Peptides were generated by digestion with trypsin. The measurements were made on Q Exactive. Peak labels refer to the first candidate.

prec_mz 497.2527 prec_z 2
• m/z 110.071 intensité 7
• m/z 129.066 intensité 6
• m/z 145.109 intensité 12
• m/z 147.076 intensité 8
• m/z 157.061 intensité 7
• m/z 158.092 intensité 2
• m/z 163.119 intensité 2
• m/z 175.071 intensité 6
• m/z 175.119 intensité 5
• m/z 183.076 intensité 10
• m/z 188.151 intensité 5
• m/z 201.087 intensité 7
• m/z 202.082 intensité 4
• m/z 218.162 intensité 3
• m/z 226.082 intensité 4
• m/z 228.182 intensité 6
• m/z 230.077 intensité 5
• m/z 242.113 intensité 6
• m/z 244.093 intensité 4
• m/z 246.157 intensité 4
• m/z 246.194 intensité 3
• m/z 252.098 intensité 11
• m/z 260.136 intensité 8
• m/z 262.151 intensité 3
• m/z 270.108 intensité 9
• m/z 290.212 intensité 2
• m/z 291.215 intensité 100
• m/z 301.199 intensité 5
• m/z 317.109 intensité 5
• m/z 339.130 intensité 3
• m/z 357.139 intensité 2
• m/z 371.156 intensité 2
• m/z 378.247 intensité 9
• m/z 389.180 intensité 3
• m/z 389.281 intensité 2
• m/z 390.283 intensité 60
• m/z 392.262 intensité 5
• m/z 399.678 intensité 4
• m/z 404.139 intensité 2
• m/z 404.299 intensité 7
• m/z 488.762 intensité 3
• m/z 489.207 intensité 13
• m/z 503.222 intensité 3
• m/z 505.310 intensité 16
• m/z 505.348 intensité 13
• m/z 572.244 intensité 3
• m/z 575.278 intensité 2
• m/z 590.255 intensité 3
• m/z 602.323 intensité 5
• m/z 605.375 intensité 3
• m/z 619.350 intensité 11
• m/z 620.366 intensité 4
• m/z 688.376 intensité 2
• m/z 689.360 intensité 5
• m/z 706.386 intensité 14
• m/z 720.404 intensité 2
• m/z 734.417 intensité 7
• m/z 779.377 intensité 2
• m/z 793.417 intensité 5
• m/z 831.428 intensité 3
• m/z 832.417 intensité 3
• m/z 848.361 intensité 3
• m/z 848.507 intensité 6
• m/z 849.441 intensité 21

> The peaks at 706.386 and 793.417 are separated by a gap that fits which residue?
The peaks are 87.031 apart, matching serine (S) with residue mass 87.032.

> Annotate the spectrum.
y1 291.215, y2 390.283, y3 505.310, y5 706.386, whole tag 145.109, y4 619.350, b2-H2O 183.076, b3-H2O 270.108, int SS-CO 147.076, b2 201.087, int SS-H2O 157.061, int SS 175.071, int SND 317.109, y5-NH3 689.360, y4-NH3 602.323, int ND 230.077, y6 793.417, int SN 202.082, y5-H2O 688.376, b4-H2O 357.139, int SSND 404.139

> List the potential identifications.
(+42.01)-ASSSNDVK(+144.10) [0.99]

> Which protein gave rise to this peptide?
Isoform 2 of cAMP-dependent protein kinase catalytic subunit alpha (Prkaca, P05132-2), residues 2 to 9.

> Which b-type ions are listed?
b2.

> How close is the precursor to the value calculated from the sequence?
Taking 497.2521 as the calculated m/z, the error equals +1.2 ppm.